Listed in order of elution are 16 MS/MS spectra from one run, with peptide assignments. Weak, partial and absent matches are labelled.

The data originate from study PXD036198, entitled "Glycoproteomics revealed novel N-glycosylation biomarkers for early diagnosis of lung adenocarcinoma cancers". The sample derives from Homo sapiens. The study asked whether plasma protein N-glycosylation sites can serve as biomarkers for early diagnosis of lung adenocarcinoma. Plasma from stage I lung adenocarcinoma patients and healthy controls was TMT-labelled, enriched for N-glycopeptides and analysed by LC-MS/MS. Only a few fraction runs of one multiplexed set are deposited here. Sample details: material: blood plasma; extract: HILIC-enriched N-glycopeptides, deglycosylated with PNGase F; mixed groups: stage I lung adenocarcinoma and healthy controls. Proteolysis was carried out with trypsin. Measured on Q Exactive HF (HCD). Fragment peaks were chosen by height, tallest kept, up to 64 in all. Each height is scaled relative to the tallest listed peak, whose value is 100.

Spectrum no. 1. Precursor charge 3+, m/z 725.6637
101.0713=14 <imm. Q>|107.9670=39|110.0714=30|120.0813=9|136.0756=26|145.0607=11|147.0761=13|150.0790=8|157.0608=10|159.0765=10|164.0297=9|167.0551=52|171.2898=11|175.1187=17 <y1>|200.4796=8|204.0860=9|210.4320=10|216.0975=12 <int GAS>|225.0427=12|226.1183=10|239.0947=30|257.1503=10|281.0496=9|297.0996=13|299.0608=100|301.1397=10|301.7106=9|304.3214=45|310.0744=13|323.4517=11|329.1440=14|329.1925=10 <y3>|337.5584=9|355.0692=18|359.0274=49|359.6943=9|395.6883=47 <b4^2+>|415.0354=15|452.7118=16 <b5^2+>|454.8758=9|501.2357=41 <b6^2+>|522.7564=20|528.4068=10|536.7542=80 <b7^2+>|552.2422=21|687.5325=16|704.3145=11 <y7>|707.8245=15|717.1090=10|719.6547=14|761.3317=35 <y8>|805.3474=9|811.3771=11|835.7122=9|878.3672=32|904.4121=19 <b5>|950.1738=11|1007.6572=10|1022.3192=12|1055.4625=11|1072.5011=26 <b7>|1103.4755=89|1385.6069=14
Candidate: (+229.16)-REC(+57.02)DNPAPQN(+0.98)GGASC(+57.02)PGR selected as M+2, probability 0.85 or something unlisted, probability 0.15
Bond coverage: 8 of 17
Protein: Complement component C8 alpha chain (C8A, P07357)
Taxon: Homo sapiens
Measured neutral mass: 2173.969 Da (M+2 peak)

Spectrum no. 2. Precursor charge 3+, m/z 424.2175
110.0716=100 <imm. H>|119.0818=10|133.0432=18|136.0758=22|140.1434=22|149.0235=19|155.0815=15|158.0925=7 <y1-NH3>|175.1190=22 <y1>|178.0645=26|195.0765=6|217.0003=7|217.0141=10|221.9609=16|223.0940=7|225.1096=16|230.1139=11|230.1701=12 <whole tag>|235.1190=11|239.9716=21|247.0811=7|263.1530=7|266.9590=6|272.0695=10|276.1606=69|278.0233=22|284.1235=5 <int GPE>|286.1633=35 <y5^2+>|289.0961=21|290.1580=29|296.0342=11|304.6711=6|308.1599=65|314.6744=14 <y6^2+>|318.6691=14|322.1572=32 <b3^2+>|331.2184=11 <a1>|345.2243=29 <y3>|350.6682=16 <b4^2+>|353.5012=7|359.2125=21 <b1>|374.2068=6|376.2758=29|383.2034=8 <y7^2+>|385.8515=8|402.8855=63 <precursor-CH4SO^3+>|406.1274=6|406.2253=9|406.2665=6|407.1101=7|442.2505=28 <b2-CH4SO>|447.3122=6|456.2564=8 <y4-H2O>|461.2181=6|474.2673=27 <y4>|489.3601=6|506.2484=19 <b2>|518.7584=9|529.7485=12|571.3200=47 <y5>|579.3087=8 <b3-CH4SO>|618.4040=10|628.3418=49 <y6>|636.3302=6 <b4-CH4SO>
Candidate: (+229.16)-EM(+15.99)HGPEGLR, probability 0.99
Precursor mass error: -2.5 ppm
Bond coverage: 7 of 8
Protein: Alpha-2-macroglobulin (A2M, P01023)
Taxon: Homo sapiens
Measured neutral mass: 1269.631 Da

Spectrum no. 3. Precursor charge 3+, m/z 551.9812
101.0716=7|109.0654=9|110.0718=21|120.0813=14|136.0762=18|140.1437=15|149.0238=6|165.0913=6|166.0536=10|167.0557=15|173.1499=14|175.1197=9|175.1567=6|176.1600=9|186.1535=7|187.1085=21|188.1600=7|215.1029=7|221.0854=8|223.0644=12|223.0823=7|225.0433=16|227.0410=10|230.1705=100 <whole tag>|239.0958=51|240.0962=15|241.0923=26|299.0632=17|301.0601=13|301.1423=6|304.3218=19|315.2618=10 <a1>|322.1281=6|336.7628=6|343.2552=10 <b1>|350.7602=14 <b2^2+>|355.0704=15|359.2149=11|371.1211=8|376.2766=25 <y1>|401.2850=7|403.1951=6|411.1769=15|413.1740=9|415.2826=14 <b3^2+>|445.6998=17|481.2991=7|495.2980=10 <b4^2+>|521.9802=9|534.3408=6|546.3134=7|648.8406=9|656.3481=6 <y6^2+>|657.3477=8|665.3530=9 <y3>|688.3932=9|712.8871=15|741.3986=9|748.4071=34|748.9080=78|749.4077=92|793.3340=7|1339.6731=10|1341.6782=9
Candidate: (+229.16)-LK(+229.16)EC(+57.02)C(+57.02)EK(+229.16), probability 0.30 or (+229.16)-IK(+229.16)EC(+57.02)C(+57.02)EK(+229.16), probability 0.30 or something unlisted, probability 0.40
Measured neutral mass: 1652.922 Da

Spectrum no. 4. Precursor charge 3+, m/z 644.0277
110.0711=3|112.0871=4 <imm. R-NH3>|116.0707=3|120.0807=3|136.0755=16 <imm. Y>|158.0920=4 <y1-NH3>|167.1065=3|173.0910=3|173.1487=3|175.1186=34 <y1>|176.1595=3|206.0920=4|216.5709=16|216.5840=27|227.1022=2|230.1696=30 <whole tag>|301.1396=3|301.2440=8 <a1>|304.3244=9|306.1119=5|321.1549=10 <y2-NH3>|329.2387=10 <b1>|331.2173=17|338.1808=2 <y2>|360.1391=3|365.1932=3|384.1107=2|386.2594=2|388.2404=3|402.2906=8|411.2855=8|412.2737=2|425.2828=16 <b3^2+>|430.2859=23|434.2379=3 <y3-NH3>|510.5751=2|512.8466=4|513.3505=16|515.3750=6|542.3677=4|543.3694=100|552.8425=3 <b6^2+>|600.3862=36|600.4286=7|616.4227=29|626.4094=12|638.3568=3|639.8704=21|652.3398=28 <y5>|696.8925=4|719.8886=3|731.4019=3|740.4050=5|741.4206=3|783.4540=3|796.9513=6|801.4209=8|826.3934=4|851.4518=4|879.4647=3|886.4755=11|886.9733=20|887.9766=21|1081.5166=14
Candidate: (+229.16)-VYK(+229.16)PSAGN(+0.98)NSLYR selected as M+2, probability 0.85 or something unlisted, probability 0.15
Bond coverage: 6 of 12
Protein: Beta-2-glycoprotein 1 (APOH, P02749)
Taxon: Homo sapiens
Measured neutral mass: 1929.061 Da (M+2 peak)

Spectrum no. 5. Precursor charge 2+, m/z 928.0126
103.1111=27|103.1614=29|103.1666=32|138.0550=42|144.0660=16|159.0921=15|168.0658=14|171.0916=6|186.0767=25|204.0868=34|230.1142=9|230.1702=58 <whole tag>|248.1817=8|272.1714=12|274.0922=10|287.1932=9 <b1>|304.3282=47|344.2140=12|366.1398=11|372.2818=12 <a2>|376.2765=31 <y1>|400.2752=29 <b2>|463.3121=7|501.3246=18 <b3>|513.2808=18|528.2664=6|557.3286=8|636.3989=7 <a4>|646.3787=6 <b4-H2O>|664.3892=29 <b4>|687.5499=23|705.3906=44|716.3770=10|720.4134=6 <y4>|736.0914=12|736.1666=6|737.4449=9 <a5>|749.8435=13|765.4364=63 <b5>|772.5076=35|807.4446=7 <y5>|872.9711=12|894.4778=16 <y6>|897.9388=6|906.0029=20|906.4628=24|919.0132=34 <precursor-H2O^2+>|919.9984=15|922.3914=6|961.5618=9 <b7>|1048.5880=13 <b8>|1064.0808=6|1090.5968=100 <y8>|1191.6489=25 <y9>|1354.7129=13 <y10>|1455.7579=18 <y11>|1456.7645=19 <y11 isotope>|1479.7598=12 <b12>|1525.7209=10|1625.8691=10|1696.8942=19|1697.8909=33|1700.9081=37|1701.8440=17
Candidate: (+229.16)-GITYTPVSSTNEK(+229.16), probability 0.99
Precursor mass error: -1.8 ppm
Bond coverage: 9 of 12
Protein: Alpha-2-macroglobulin (A2M, P01023)
Taxon: Homo sapiens
Measured neutral mass: 1854.011 Da

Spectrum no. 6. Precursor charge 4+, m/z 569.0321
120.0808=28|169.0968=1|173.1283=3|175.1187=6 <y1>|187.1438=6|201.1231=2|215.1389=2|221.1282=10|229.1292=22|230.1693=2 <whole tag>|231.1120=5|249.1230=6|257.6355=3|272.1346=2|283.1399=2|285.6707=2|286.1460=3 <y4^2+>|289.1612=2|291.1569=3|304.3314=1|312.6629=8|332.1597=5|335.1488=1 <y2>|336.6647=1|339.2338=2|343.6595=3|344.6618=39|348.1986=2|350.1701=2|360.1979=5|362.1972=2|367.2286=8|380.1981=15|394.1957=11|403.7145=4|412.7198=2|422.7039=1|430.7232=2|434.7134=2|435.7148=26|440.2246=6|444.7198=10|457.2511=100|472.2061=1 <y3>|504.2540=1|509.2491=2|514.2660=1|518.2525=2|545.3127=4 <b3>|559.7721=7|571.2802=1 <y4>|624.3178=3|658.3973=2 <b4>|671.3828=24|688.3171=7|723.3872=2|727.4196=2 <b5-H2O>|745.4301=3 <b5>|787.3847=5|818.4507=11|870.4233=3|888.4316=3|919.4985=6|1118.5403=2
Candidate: (+229.16)-LSDLSIN(+0.98)STEC(+57.02)LHVHC(+57.02)R selected as M+2, probability 0.65 or (+229.16)-LSDLSINSTEC(+57.02)LHVHC(+57.02)R selected as M+3, probability 0.05 or something unlisted, probability 0.30
Measured neutral mass: 2272.099 Da (M+2 peak)

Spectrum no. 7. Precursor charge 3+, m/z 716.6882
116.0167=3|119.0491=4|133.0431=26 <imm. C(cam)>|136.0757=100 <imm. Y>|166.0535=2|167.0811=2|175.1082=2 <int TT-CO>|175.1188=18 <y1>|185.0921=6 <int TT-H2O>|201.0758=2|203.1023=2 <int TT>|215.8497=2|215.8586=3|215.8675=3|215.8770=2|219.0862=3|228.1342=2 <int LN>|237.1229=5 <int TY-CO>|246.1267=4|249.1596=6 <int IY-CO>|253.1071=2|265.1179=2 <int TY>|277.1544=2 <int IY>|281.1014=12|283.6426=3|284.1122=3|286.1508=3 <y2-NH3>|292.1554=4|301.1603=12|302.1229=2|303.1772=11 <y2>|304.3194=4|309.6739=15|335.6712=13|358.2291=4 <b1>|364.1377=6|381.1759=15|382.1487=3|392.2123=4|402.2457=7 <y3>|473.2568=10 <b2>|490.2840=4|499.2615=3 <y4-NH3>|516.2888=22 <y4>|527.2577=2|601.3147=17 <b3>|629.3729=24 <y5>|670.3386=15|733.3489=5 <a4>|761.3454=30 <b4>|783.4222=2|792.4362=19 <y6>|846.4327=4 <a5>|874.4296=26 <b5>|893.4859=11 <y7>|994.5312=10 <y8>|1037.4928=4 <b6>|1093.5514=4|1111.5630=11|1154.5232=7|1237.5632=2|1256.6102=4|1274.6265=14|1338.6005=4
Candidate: (+229.16)-QDQC(+57.02)IYN(+0.98)TTYLNVQR selected as M+2, probability 0.80 or (+229.16)-QDQC(+57.02)IYNTTYLNVQR selected as M+3, probability 0.10
Protein: Alpha-1-acid glycoprotein 1 (ORM1, P02763)
Taxon: Homo sapiens
Measured neutral mass: 2147.043 Da (M+2 peak)

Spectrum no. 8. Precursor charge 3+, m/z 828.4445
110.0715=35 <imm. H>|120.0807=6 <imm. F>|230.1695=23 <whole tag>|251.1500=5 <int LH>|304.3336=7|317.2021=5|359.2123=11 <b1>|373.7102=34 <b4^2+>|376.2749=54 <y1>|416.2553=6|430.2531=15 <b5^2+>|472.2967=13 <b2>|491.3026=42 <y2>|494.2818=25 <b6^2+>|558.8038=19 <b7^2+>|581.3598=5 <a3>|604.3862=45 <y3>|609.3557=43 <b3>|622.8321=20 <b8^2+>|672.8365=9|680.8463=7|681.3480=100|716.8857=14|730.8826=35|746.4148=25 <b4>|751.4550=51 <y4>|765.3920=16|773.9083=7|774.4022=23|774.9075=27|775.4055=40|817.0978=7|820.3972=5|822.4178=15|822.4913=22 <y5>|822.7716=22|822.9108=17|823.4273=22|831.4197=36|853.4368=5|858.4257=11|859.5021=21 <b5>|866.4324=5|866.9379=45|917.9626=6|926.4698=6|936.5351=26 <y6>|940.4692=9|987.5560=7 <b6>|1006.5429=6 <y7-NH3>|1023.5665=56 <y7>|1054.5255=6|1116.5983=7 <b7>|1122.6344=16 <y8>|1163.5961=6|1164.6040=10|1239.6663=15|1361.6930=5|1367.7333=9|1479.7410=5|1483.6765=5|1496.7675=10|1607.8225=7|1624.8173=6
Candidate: (+229.16)-ELHHLQEQN(+0.98)VSNAFLDK(+229.16) selected as M+2, probability 0.75 or (+229.16)-ELHHLQEQNVSNAFLDK(+229.16) selected as M+3, probability 0.15
Protein: Ceruloplasmin (CP, P00450)
Taxon: Homo sapiens
Measured neutral mass: 2482.312 Da (M+2 peak)

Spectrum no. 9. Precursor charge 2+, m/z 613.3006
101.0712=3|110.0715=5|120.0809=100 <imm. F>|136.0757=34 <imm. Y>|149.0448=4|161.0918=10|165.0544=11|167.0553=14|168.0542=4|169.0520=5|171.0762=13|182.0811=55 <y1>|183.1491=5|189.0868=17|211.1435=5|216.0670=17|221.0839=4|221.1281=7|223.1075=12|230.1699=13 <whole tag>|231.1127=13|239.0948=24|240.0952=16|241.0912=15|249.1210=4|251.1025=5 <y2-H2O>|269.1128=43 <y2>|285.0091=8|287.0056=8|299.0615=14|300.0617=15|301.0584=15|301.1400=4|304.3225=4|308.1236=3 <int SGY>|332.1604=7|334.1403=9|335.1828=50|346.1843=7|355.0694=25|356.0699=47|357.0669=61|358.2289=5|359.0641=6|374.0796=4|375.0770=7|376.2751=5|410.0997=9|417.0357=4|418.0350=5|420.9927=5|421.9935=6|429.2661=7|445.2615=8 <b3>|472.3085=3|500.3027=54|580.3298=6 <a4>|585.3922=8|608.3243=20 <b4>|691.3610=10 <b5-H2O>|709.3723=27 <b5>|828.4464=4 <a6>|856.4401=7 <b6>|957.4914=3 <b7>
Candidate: (+229.16)-ASGYTFTSY, probability 0.99
Precursor mass error: +0.1 ppm
Bond coverage: 6 of 8
Measured neutral mass: 1224.587 Da

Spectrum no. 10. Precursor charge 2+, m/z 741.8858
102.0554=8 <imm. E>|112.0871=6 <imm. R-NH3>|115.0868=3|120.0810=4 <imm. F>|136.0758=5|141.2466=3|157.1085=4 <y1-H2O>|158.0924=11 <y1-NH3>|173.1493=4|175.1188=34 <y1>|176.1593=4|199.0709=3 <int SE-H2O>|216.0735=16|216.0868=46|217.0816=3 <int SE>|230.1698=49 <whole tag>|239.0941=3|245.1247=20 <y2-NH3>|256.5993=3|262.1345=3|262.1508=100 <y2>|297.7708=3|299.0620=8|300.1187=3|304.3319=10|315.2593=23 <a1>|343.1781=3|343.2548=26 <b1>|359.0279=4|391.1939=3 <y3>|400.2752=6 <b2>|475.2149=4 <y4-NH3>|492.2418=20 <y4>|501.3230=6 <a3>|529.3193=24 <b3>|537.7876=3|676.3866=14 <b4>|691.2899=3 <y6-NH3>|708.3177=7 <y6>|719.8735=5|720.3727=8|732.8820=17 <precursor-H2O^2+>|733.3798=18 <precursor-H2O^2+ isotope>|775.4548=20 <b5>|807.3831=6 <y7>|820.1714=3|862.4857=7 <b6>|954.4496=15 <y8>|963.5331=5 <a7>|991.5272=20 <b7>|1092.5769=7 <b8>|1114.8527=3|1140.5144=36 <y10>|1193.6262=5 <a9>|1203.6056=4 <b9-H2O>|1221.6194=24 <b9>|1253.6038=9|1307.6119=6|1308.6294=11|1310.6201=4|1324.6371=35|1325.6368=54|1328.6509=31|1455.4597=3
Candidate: (+229.16)-LGEFVSETESR, probability 0.99
Precursor mass error: +0.4 ppm
Bond coverage: 10 of 10
Protein: Fibrinogen alpha chain (FGA, P02671)
Taxon: Homo sapiens
Measured neutral mass: 1481.757 Da

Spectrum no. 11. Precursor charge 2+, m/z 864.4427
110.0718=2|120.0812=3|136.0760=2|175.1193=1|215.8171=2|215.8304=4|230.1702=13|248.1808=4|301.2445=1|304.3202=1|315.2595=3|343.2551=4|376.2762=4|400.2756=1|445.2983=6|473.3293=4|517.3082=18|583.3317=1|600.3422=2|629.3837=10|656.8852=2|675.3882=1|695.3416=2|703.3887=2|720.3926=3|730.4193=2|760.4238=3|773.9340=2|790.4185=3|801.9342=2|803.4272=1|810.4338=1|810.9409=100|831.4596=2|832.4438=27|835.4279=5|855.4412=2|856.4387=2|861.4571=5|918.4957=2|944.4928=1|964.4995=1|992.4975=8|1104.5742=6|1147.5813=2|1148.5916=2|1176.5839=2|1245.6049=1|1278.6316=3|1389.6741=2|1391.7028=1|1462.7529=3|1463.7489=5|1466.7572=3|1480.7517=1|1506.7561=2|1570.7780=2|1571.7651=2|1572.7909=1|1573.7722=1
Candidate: unknown
Measured neutral mass: 1726.871 Da

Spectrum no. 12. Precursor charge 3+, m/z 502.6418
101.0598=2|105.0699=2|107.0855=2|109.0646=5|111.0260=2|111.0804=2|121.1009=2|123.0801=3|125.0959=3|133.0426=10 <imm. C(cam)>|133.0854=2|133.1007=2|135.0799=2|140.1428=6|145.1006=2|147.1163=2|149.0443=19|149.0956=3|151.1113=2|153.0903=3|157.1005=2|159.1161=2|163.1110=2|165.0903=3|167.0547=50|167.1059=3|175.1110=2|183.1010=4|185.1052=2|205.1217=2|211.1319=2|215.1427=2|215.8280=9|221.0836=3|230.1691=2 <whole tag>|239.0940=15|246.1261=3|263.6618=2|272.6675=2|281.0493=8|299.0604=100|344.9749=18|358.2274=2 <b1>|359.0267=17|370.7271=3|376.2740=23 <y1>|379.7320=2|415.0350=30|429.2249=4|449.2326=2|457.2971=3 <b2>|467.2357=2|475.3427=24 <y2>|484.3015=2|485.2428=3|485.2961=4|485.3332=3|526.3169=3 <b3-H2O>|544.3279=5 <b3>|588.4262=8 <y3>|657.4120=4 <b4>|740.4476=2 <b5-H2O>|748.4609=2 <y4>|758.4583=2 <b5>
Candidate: (+229.16)-QVSLTC(+57.02)LVK(+229.16), probability 0.99
Precursor mass error: -1.1 ppm
Bond coverage: 8 of 8
Measured neutral mass: 1504.904 Da

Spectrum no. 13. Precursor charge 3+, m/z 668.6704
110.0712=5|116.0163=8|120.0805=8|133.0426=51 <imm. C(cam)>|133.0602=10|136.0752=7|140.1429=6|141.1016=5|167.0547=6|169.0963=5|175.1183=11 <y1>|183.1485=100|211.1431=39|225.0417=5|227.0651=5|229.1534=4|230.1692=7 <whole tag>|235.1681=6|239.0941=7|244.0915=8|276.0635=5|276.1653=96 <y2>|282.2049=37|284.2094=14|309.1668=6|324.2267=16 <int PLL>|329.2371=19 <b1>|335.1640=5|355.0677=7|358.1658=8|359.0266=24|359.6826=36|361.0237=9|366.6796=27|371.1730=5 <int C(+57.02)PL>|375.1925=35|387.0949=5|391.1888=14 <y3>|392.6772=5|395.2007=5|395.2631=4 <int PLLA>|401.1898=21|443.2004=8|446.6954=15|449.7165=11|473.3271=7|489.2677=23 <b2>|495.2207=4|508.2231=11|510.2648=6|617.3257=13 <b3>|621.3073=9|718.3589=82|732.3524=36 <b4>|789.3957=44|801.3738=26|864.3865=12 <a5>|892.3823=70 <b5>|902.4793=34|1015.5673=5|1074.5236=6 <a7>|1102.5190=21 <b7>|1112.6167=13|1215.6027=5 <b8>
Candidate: (+229.16)-VC(+57.02)QDC(+57.02)PLLAPLN(+0.98)DTR selected as M+2, probability 0.85 or something unlisted, probability 0.15
Bond coverage: 10 of 14
Protein: Alpha-2-HS-glycoprotein (AHSG, P02765)
Taxon: Homo sapiens
Measured neutral mass: 2002.989 Da (M+2 peak)

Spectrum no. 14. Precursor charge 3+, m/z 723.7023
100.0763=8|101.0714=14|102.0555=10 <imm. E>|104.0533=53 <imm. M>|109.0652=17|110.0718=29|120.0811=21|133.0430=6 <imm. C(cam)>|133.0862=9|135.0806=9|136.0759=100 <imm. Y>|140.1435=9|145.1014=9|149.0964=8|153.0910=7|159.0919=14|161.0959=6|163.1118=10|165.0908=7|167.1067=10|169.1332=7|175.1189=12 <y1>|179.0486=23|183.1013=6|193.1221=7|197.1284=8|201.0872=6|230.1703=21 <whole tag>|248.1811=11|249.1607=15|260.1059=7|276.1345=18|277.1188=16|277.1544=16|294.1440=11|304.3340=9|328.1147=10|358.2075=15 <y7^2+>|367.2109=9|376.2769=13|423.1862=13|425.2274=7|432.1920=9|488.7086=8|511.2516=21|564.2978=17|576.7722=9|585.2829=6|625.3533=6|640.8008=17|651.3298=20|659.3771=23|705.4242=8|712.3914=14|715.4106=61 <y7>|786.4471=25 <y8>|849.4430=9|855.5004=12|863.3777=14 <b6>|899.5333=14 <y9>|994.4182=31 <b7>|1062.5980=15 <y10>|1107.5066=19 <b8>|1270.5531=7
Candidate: (+229.16)-GC(+57.02)GEQ(+0.98)TMIYLAPTLAASR, probability 0.85 or something unlisted, probability 0.15
Precursor mass error: +1.9 ppm
Bond coverage: 7 of 17
Measured neutral mass: 2168.085 Da

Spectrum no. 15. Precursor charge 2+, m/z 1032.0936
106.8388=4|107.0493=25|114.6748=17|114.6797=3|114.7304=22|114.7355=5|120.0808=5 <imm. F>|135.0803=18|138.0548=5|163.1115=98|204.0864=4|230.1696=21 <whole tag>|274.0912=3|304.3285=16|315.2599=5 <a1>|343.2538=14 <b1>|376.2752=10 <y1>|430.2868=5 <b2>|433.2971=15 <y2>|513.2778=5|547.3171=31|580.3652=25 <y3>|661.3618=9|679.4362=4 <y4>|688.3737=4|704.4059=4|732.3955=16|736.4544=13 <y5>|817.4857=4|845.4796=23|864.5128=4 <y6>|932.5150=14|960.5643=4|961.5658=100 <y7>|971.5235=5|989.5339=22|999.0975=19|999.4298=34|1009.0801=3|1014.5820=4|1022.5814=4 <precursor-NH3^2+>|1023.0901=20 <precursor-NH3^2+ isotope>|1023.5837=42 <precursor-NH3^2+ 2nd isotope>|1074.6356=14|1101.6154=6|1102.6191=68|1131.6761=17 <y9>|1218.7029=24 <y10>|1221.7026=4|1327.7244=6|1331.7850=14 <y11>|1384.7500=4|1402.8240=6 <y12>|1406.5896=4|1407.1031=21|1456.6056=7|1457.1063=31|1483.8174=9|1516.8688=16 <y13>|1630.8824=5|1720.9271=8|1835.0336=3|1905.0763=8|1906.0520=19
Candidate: (+229.16)-LSN(+0.98)NALSGLPQGVFGK(+229.16) selected as M+2, probability 0.60 or (+229.16)-LSNN(+0.98)ALSGLPQGVFGK(+229.16) selected as M+2, probability 0.20 or (+229.16)-LSNNALSGLPQGVFGK(+229.16) selected as M+3, probability 0.05
Protein: Carboxypeptidase N subunit 2 (CPN2, P22792)
Taxon: Homo sapiens
Measured neutral mass: 2062.173 Da (M+2 peak)

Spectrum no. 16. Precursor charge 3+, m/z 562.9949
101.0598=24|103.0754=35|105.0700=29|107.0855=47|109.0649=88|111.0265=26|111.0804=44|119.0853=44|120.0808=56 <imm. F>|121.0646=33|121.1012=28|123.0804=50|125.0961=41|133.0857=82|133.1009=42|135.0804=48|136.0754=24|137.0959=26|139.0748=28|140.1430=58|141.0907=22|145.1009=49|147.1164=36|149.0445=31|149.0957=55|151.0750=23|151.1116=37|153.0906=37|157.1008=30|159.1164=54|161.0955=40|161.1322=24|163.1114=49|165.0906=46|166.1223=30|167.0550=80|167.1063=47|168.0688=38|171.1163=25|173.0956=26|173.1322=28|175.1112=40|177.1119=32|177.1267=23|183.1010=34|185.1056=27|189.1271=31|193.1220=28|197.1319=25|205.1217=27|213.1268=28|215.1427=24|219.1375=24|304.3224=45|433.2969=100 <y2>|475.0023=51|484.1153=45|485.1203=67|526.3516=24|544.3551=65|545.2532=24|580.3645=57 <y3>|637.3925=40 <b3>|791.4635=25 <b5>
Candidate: (+229.16)-IFFPGVSEFGK(+229.16) selected as M+1, probability 0.40 or something unlisted, probability 0.60
Measured neutral mass: 1685.963 Da (M+1 peak)